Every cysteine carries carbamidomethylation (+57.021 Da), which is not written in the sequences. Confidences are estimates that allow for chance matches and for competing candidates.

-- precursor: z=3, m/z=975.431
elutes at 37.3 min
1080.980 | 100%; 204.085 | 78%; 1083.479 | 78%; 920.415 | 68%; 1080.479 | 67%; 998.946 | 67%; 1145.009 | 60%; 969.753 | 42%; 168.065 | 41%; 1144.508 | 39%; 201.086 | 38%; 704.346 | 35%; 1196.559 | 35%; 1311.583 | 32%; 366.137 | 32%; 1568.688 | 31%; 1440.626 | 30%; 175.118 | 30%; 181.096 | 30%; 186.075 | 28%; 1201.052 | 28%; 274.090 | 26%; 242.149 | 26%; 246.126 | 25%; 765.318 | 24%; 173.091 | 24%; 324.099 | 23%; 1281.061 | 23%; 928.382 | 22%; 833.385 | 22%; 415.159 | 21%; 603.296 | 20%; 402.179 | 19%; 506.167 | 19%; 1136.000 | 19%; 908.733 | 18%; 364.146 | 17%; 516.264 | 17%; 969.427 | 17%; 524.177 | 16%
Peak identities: {"175.118": "y1 +R", "516.264": "y4 +GHF", "603.296": "y5 +S", "704.346": "y6 +T", "833.385": "y7 +E", "920.415": "y8 +S", "1083.479": "y9 +Y", "1196.559": "y10 +I", "1311.583": "y11 +D", "1440.626": "y12 +E", "1568.688": "y13 +Q", "998.946": "y17^2", "1080.479": "y18^2 +Y", "1144.508": "y19^2 +Q", "1201.052": "y20^2 +L", "1281.061": "y21^2 +C", "908.733": "y22^3 +Y", "201.086": "b2 +EA", "364.146": "b3 +Y", "524.177": "b4 +C", "765.318": "b6 +LQ", "928.382": "b7 +Y", "1136.000": "y19-17^2", "506.167": "b4-18", "173.091": "a2", "969.427": "precursor-18^3", "969.753": "precursor-17^3", "242.149": "int LQ", "324.099": "int YC", "402.179": "int CLQ", "1080.980": "y18^2 M+1", "1145.009": "y19^2 M+1"}
Suggested sequence: EAYCLQYSNNLQEDIYSETSGHFR
Confidence: 0.99
Mods: only the fixed ones
Chemical formula: C126H182N34O45S
Theoretical neutral mass: 2923.2719 Da
Share of listed intensity explained: 80%
Neutral mass: 2923.271 Da
Stretches of unproven order: E1-A2, S8-L11, G21-F23

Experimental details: The proteins were cleaved with trypsin. Which fragmentation method? HCD.